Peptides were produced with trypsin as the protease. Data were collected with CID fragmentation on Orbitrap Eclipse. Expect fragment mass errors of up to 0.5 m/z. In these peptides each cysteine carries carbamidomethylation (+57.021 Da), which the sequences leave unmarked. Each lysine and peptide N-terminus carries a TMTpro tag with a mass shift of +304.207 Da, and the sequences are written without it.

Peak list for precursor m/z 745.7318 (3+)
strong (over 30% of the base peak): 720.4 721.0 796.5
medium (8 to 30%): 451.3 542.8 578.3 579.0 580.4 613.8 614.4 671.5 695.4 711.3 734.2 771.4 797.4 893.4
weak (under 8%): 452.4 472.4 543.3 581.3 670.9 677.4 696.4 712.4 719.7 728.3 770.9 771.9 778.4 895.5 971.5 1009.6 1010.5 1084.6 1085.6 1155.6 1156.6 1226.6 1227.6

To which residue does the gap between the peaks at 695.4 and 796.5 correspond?
The gap is 101.1, which matches threonine (T), residue mass 101.0.

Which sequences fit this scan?
GADYPYLAANVTDEK
Match probability: 0.99

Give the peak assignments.
mz,ion
451.3,y1
452.4,y1 isotope
542.8,b7++
578.3,b8++
580.4,y2
581.3,y2 isotope
613.8,b9++
670.9,b10++
677.4,y3-H2O
695.4,y3
696.4,y3 isotope
711.3,b4
712.4,b4 isotope
720.4,b11++
771.4,b12++
778.4,y4-H2O
796.5,y4
797.4,y4 isotope
895.5,y5
971.5,b6
1009.6,y6
1010.5,y6 isotope
1084.6,b7
1085.6,b7 isotope
1155.6,b8
1156.6,b8 isotope
1226.6,b9
1227.6,b9 isotope

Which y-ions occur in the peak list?
y1, y2, y3, y4, y5 and y6.